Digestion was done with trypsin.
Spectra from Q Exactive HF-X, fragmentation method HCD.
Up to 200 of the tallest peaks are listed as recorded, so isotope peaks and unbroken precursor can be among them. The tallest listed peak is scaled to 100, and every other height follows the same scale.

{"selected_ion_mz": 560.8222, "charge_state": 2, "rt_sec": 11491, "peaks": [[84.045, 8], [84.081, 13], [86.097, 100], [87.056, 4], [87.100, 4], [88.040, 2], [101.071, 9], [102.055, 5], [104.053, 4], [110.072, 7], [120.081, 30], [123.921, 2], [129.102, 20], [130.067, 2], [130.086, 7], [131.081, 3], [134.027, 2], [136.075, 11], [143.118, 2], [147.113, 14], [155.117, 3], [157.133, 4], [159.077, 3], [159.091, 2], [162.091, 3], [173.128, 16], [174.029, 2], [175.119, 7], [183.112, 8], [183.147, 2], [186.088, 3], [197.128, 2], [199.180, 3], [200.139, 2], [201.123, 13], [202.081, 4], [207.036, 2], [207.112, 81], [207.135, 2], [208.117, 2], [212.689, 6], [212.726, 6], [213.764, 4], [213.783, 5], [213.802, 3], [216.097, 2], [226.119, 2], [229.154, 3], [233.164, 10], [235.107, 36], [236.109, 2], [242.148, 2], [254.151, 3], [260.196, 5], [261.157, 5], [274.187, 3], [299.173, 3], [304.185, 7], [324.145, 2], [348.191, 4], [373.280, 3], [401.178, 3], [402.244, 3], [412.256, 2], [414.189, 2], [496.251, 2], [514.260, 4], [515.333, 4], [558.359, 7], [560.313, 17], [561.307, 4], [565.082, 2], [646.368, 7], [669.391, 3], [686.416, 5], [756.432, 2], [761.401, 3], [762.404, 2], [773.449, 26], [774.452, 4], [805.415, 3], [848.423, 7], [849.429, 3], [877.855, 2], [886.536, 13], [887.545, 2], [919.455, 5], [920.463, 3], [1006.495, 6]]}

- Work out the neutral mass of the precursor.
  The m/z less the proton mass (1.00728), all multiplied by 2, is 1119.630 Da.

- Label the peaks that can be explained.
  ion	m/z
y1	147.11
y2	260.20
y3	373.28
y5	558.36
y6	686.42
y7	773.45
y8	886.54
b2	235.11
b3	348.19
y1-H2O	129.10
y1-NH3	130.09
y6-NH3	669.39
a2	207.11
internal QG	186.09
internal SQ	216.10
internal FL-CO	233.16
internal QI	242.15
internal FL	261.16
internal GQI	299.17
internal SQGQ	401.18
internal GQIL	412.26
Imm-Q-NH3	84.05
Imm-K-NH3	84.08
Imm-L/I	86.10
Imm-Q	101.07
Imm-F	120.08
Imm-L/I 13C	87.10
a2 13C	208.12
b2 13C	236.11
y7 13C	774.45
y8 13C	887.55

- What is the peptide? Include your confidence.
  SFLSQGQILK
Assignment confidence: high
Looks chimeric with: LSASDMLQVR [z=2] - y1 175.12, b2 201.12, y2 274.19, y3 402.24, y5 646.37, y6 761.40, y7 848.42, y9 1006.50